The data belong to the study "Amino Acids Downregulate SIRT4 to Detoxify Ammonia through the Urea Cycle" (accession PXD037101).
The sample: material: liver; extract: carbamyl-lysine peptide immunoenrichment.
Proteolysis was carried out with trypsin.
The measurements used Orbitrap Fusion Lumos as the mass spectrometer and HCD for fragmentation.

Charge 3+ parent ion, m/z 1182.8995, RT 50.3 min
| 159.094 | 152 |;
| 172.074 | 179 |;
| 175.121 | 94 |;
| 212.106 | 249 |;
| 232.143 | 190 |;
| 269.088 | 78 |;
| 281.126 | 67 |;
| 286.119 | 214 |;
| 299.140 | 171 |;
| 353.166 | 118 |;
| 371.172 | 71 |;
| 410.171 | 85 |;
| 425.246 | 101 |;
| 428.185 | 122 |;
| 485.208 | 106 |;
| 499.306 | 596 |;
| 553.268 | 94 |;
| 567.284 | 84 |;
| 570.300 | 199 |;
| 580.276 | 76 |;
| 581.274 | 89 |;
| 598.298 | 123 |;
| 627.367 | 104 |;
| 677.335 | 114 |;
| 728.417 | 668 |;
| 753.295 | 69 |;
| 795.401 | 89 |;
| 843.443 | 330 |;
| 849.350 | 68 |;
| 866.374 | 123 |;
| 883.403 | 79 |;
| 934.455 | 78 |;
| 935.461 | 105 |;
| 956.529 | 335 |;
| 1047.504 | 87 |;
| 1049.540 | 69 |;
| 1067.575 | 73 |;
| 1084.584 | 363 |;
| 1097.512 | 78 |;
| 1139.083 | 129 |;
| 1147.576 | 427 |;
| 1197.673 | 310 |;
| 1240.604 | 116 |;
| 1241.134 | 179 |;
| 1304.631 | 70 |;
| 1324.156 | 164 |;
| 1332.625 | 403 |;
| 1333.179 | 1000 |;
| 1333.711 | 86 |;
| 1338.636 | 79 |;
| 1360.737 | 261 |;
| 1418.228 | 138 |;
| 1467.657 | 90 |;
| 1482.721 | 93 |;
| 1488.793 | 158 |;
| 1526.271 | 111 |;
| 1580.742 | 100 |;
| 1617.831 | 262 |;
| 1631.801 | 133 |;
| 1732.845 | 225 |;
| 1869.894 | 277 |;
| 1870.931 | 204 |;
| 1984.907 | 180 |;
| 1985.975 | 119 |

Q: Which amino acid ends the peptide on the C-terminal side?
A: Arginine (R)

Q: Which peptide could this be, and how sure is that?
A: NGNPNSEGLPSWPVLDHDEQYLQLDTQPAVGR (confident)

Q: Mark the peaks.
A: {"y(1)+": 175.121, "y(2)+": 232.143, "y(5)+": 499.306, "y(6)+": 627.367, "y(7)+": 728.417, "y(8)+": 843.443, "y(9)+": 956.529, "y(10)+": 1084.584, "y(11)+": 1197.673, "y(12)+": 1360.737, "y(13)+": 1488.793, "y(14)+": 1617.831, "y(15)+": 1732.845, "y(16)+": 1869.894, "y(16)++": 935.461, "y(18)++": 1049.540, "y(20)++": 1147.576, "y(21)++": 1240.604, "b(2)+": 172.074, "b(3)+": 286.119, "b(9)+": 883.403, "y(10)-NH3+": 1067.575, "y(20)-NH3++": 1139.083, "y(23)-NH3++": 1324.156, "b(3)-NH3+": 269.088, "b(8)-NH3+": 753.295, "b(9)-NH3+": 866.374, "b(13)-H2O+": 1332.625, "internal-NP": 212.106, "internal-PNS-H2O": 281.126, "internal-PNS": 299.140, "internal-PVLD": 425.246, "internal-PNSE": 428.185, "internal-PNSEG": 485.208, "internal-PVLDHD": 677.335, "immonium W": 159.094}